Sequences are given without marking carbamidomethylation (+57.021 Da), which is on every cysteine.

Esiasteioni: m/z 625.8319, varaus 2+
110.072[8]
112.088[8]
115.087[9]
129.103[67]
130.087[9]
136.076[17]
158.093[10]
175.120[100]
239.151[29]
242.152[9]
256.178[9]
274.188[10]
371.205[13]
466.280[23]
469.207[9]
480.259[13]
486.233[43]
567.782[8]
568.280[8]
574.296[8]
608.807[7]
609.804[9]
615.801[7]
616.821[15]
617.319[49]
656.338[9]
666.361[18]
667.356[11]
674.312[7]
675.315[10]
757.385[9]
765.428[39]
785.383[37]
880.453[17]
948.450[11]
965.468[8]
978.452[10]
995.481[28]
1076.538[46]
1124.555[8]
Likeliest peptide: VRDDVAEYKR
Match confidence: 99%
Modifications: none
Elemental formula: C53H87N17O18
Theoretical neutral mass: 1249.6415 Da
Intensity explained: 74%
Protein match: Bystin (BYSL, Q13895)
Taxon: Homo sapiens
Neutral mass: 1249.649 Da
Residues the ladder does not order: V1-R2
Marked peaks:
- 112.09: Imm-R-NH3
- 136.08: Imm-Y
- 158.09: y1-NH3
- 175.12: y1
- 239.15: b2-NH3
- 256.18: b2
- 371.21: b3
- 466.28: y3
- 469.21: b4-NH3
- 486.23: b4
- 567.78: y9-NH3++
- 568.28: b5-NH3
- 616.82: parent-H2O++
- 617.32: parent-NH3++
- 656.34: b6
- 666.36: y5
- 757.39: a7
- 765.43: y6
- 785.38: b7
- 880.45: y7
- 948.45: b8
- 978.45: y8-NH3
- 995.48: y8
- 1076.54: b9

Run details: This sample is of Homo sapiens origin. Experimental condition: material: cell line; strain: IOSE397. The proteins were cleaved with trypsin. Method used for fragmentation: HCD.